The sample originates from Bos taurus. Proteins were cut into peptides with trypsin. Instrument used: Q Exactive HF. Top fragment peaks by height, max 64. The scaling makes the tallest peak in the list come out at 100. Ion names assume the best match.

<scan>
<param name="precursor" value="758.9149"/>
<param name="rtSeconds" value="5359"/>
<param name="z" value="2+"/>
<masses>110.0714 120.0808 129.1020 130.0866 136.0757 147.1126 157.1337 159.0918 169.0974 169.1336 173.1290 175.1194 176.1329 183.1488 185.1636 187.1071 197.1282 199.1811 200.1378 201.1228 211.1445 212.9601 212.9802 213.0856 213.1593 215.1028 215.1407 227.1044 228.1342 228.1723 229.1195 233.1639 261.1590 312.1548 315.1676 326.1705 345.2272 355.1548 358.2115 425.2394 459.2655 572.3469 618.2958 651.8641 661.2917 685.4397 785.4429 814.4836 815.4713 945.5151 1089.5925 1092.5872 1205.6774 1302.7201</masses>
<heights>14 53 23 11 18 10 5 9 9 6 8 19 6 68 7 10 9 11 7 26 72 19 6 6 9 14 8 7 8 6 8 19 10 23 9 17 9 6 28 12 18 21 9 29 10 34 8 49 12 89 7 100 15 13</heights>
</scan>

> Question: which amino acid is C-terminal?
Arginine, written R.

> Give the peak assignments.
{"y1 +R": 175.1194, "y3 +GI": 345.2272, "y4 +N": 459.2655, "y5 +L": 572.3469, "y6 +L": 685.4397, "y7 +E": 814.4836, "y8 +M": 945.5151, "y9 +F": 1092.5872, "y10 +L": 1205.6774, "y11 +P": 1302.7201, "y11^2+": 651.8641, "b2 +VD": 215.1028, "b3 +P": 312.1548, "b4 +L": 425.2394, "a2": 187.1071, "int(PL-28)": 183.1488, "int(LN-28)": 200.1378, "int(PL)": 211.1445, "int(DP)": 213.0856, "int(LN)": 228.1342, "int(LF-28)": 233.1639, "int(LF)": 261.1590, "int(DPL)": 326.1705, "int(PLF)": 358.2115, "int(PLFME)": 618.2958, "imm F": 120.0808}

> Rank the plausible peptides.
VDPLFMELLNGIR (99%)

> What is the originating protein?
Stalled ribosome sensor GCN1 (GCN1, A0A3Q1N191), residues 2395 to 2407 (not unique: other genes encoding it, 1).